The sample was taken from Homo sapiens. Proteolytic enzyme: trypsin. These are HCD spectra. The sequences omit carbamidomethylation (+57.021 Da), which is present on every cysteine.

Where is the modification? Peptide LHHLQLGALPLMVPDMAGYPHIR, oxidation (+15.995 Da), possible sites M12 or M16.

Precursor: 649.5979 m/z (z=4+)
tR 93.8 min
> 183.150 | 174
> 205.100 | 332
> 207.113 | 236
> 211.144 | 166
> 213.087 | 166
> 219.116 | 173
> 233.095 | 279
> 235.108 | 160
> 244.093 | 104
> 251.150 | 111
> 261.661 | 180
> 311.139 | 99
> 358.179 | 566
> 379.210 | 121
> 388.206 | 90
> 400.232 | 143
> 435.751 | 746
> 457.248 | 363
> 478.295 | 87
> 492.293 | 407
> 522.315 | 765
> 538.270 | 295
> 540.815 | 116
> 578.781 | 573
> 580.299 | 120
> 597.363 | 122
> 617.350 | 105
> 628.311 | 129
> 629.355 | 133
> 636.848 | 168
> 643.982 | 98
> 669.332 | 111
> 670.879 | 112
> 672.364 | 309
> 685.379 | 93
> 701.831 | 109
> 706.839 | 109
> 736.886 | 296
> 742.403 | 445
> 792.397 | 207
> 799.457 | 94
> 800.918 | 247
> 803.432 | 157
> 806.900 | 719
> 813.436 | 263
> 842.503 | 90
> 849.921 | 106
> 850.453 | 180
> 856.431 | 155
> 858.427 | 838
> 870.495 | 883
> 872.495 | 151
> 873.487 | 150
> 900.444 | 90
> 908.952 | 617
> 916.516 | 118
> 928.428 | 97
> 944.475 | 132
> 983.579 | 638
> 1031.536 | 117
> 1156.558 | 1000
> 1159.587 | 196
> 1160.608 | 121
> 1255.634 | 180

Site assignment: M12 (LHHLQLGALPLM(+15.99)VPDMAGYPHIR). Putting the modification on M12 matches y_10²⁺ at 578.781, y_10 at 1156.558 and y_11 at 1255.634; putting it on M16 does not.

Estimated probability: 99%
Interpreted peaks: 522.32: y_4, 261.66: y_4²⁺, 685.38: y_5, 742.40: y_6, 813.44: y_7, 944.48: y_8, 1156.56: y_10, 578.78: y_10²⁺, 1255.63: y_11, 628.31: y_11²⁺, 701.83: y_12²⁺, 806.90: y_14²⁺, 538.27: y_14³⁺, 251.15: b_2, 388.21: b_3, 629.36: b_5, 799.46: b_7, 400.23: b_7²⁺, 870.50: b_8, 435.75: b_8²⁺, 983.58: b_9, 492.29: b_9²⁺, 540.82: b_10²⁺, 597.36: b_11²⁺, 670.88: b_12²⁺, 842.50: a_8, 183.15: LP-CO internal, 211.14: LP internal, 213.09: PD internal, 358.18: PLM(+15.99) internal, 379.21: HLQ internal, 457.25: PLM(+15.99)V internal, 669.33: PLM(+15.99)VPD internal